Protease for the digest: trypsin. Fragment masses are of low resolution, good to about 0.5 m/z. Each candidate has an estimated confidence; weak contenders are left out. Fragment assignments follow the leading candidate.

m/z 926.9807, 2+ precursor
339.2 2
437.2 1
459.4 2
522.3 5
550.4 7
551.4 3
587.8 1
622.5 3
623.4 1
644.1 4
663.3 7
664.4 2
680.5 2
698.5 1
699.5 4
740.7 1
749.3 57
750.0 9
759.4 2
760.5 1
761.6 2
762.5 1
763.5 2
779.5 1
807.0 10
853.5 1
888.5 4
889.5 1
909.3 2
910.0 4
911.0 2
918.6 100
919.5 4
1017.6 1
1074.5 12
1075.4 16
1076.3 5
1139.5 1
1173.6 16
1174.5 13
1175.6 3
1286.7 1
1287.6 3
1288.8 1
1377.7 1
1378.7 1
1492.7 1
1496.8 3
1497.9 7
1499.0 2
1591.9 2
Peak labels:
ion	m/z
y4	459.4
y5	622.5
y6	759.4
y7	888.5
y9	1074.5
y10	1173.6
y11++	644.1
y13	1496.8
y13++	749.3
b6	680.5
b5-NH3	550.4
b6-NH3	663.3
b5-NH3 M+1	551.4
y5 M+1	623.4
b6-NH3 M+1	664.4
y7 M+1	889.5
y10 M+1	1174.5
Top candidate: QLDPLIVGEEHYNVAR [99%]
Mods: none | Molecular formula: C82H129N23O26 | Calculated mass: 1851.9479 Da | Precursor mass error: -0.6 ppm | Backbone bonds with an ion: 8 of 15 | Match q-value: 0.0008 | Order taken from the database: Q1-D3, P4-L5, G8-E9, N13-R16